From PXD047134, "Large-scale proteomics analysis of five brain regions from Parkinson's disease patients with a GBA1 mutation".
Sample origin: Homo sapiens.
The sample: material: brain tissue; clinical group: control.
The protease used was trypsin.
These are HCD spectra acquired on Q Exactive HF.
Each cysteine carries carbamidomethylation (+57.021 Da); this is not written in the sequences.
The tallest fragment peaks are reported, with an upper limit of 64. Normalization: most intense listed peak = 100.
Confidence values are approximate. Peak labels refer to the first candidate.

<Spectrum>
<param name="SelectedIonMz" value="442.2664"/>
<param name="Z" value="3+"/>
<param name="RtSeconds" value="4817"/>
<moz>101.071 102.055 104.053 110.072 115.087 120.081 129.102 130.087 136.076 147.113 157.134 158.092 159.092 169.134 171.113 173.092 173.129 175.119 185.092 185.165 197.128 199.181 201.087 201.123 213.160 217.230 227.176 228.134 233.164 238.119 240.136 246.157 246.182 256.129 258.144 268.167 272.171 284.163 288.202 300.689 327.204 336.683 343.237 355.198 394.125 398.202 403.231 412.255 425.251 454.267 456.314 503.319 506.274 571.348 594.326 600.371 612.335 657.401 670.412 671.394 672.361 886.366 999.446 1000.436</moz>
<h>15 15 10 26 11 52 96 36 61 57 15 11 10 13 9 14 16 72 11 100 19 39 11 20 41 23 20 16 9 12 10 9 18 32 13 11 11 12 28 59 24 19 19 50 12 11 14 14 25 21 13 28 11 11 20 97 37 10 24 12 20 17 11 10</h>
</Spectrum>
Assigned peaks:
| m/z | ion |
|---|---|
| 600.371 | y6 |
| 129.102 | y1-H2O |
| 300.689 | y6 2+ |
| 147.113 | y1 |
| 355.198 | int(EKP) |
| 612.335 | b6 |
| 130.087 | y1-NH3 |
| 256.129 | int(PSA) |
| 503.319 | y5 |
| 454.267 | int(EKPV) |
| 594.326 | b6-H2O |
| 246.182 | y2 |
| 173.129 | y3 2+ |
| 102.055 | imm. E |
| 412.255 | int(KPVS) |
| 403.231 | b8-NH3 2+ |
| 173.092 | a2 |
| 258.144 | int(SAV) |
| 238.119 | int(PSA-H2O) |
| 284.163 | int(PVS) |
| 201.087 | b2 |
| 240.136 | int(SAV-H2O) |
Best hit: AEKPVSIPSAVVK (0.99)
Mods: none
Chemical formula: C60H105N15O18
Theoretical neutral mass: 1323.7762 Da
Intensity explained: 43%
Bond coverage: 7 of 12
Taxon: Homo sapiens
Neutral mass: 1323.777 Da
Termini: one end was not made by the enzyme
Order not shown by the fragments: A1-E2, K3-S6, S9-A10